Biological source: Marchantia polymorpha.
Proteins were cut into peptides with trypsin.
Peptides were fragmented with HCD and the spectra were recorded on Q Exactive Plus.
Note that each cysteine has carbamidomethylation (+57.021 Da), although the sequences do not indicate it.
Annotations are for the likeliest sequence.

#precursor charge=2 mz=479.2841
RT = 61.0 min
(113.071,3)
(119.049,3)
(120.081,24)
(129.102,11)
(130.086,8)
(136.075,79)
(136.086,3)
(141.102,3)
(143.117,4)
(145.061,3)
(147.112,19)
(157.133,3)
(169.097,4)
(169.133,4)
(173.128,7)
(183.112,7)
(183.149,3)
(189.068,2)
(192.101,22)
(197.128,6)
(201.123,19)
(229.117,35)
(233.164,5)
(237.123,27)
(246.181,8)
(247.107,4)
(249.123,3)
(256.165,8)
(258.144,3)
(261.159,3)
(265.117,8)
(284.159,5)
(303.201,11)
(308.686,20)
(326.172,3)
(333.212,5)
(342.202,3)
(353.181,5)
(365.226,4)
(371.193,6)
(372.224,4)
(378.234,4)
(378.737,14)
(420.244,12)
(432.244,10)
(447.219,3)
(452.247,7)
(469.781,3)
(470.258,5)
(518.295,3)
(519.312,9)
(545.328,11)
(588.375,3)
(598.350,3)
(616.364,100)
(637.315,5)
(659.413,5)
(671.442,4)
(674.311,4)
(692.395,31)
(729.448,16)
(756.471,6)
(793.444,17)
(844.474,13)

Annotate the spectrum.
y(6) 616.364, b(2) 229.117, y(6)++ 308.686, y(1) 147.112, a(2) 201.123, b(8)-H2O 793.444, y(7) 729.448, y(8) 844.474, y(4) 420.244, y(1)-H2O 129.102, y(5) 519.312, y(1)-NH3 130.086, y(2) 246.181, int(PV) 197.128, int(PVSS) 371.193, y(3) 333.212, int(PVS) 284.159, int(PVSSV) 470.258, int(PV-CO) 169.133, y(7)++ 365.226, b(3) 342.202, y(6)-H2O 598.350, int(DIP) 326.172

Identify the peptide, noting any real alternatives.
LDIPVSSVK (0.99)
Probably co-isolated: YTFIEGVK (2+, m/z 478.76): b(2) 265.117, y(3) 303.201, y(4) 432.244, y(5) 545.328, y(6) 692.395